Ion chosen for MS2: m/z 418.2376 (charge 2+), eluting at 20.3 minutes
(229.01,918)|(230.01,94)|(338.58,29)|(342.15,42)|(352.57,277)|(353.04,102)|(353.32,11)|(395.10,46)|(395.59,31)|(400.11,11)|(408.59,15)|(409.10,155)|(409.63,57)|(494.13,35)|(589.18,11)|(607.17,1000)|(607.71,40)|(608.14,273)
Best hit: no peptide assigned
Measured neutral mass: 834.461 Da

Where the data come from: The sample comes from Homo sapiens. Digestion was done with trypsin. Measured on LTQ Orbitrap Velos (CID). The fragment scans are low resolution (about ±0.5 m/z).